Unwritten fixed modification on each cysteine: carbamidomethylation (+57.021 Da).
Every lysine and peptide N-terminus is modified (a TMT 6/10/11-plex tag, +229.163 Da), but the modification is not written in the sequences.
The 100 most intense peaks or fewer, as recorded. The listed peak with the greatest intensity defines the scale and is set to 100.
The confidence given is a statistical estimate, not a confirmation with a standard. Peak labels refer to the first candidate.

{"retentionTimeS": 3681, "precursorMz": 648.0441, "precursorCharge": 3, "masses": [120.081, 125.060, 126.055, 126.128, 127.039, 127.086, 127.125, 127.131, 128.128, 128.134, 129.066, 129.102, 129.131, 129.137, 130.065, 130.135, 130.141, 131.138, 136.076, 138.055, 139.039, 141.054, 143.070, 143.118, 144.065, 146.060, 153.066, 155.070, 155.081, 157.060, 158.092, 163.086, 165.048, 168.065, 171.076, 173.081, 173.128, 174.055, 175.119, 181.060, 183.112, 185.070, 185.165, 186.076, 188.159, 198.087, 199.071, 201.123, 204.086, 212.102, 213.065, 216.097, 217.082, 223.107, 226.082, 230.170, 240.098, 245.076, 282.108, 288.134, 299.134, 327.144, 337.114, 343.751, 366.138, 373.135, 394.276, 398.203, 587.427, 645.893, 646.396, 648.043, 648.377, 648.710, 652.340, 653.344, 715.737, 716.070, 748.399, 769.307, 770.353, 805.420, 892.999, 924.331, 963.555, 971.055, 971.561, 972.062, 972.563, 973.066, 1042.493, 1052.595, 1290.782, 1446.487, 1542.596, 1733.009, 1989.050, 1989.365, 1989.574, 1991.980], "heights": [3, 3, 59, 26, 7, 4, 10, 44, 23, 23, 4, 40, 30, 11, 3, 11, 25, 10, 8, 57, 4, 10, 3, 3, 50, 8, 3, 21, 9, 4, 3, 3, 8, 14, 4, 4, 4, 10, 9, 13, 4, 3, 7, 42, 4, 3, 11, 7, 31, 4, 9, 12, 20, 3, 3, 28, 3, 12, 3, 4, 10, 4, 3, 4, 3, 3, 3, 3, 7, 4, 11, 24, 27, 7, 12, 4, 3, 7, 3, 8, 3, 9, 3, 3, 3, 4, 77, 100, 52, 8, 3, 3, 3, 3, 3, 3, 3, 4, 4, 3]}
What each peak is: 175.119 is y1 +R, 652.340 is y5, 1042.493 is y9, 587.427 is b1 +K, 343.751 is b2 2+ +V, 394.276 is b3 2+ +T, 1290.782 is b8, 645.893 is b8 2+, 158.092 is y1-NH3, 648.043 is parent 3+, 971.561 is parent 2+, 120.081 is F immonium, 136.076 is Y immonium, 230.170 is cleaved tag, 126.128 is tag reporter, 127.125 is tag reporter, 127.131 is tag reporter, 128.128 is tag reporter, 128.134 is tag reporter, 129.131 is tag reporter, 129.137 is tag reporter, 130.135 is tag reporter, 130.141 is tag reporter, 131.138 is tag reporter, 648.377 is parent 3+ 13C, 648.710 is parent 3+ 13C2, 653.344 is y5 13C, 972.062 is parent 2+ 13C, 972.563 is parent 2+ 13C2, 973.066 is parent 2+ 13C3
Suggested sequence: KVTIAGFDLNSYR - 0.90
Error: +0.8 ppm | Cleavages seen: 6 of 12 | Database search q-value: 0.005 | Source protein: Protein-tyrosine sulfotransferase 1 (TPST1, O60507) | Position in protein: 197-209 | Taxon: Homo sapiens | Observed mass: 1941.110 Da | Order not shown by the fragments: A5-D8, L9-Y12

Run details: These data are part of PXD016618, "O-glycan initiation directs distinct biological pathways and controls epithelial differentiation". The sample derives from Homo sapiens. The study asks which biological pathways depend on each of the three main O-glycan initiating enzymes (GalNAc-T1, T2, T3) in keratinocytes. Isogenic HaCaT knockout lines were compared with wild type using transcriptomics, phosphoproteomics and differential O-glycoproteomics. These runs are high pH fractions of one TMT10plex-labelled mix of wild type and knockout clones, enriched for O-glycopeptides by Jacalin lectin. The sample: run type: fraction series; strain: HaCaT; material: keratinocyte cell line; extract: Jacalin lectin enriched desialylated O-glycopeptides; method: TMT10plex, Orbitrap Fusion, HCD/ETD; mixed conditions: wild type, GALNT1 knockout, GALNT2 knockout, GALNT3 knockout (three clones each); fraction: high pH fraction 8. Enzymatic digestion was performed using trypsin.